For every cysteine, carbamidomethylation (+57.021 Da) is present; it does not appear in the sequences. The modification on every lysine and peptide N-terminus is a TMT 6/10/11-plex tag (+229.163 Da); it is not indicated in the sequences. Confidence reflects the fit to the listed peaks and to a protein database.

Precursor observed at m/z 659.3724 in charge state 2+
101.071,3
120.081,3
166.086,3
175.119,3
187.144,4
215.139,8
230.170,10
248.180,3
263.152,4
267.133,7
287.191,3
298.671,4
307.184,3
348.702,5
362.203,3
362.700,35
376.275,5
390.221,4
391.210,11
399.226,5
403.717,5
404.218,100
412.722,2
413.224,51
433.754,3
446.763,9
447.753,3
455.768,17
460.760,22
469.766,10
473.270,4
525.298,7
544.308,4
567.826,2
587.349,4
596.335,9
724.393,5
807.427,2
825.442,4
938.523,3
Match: ASHAQTILTF (0.99)
Precursor error: +0.8 ppm
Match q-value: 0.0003
Protein's organism: Oceanidesulfovibrio marinus
Termini: one end was not made by the enzyme
Stretches of unproven order: A1-H3
Peak annotations: 166.086 y(1) | 267.133 y(2) | 525.298 b(3) | 596.335 b(4) | 724.393 b(5) | 362.700 b(5)²⁺ | 825.442 b(6) | 413.224 b(6)²⁺ | 938.523 b(7) | 469.766 b(7)²⁺ | 362.203 y(3)-H2O | 807.427 b(6)-H2O | 404.218 b(6)-H2O²⁺ | 460.760 b(7)-H2O²⁺ | 567.826 b(9)-H2O²⁺ | 187.144 int(TI-CO) | 215.139 int(TI) | 101.071 Q immonium | 120.081 F immonium | 230.170 cleaved tag

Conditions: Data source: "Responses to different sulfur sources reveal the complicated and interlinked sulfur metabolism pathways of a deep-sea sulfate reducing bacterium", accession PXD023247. Species: Oceanidesulfovibrio marinus. Proteins were subjected to digestion with trypsin. Spectra from Q Exactive Plus, fragmentation method HCD.